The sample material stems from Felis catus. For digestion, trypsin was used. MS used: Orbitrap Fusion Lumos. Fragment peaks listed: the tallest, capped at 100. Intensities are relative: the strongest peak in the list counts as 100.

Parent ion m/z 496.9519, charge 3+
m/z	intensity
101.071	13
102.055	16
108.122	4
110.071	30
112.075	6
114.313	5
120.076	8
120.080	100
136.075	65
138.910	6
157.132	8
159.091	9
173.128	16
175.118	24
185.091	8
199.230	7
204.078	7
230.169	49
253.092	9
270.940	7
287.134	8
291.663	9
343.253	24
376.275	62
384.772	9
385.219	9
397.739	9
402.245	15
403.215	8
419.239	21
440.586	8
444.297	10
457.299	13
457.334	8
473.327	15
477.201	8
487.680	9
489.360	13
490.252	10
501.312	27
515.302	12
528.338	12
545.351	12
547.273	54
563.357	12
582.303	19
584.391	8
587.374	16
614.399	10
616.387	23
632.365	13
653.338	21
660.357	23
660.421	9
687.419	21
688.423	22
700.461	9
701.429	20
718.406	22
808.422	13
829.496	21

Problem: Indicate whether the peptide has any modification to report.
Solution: Yes, it bears a TMT 6/10/11-plex tag on the N-terminus.

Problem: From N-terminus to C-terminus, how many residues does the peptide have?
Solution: 11 residues long.

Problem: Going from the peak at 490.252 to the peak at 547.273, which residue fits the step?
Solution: The difference is 57.021, which corresponds to glycine (G), residue mass 57.021.

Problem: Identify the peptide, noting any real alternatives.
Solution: [+229.1629]-MEGLQSLVNLR
Confidence in the match: 0.99

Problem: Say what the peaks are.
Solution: 175.118 y1; 402.245 y3; 501.312 y4; 614.399 y5; 701.429 y6; 490.252 b2; 547.273 b3; 660.357 b4; 385.219 y3-NH3; 632.365 a4; 101.071 imm Q; 102.055 imm E; 230.169 tag ion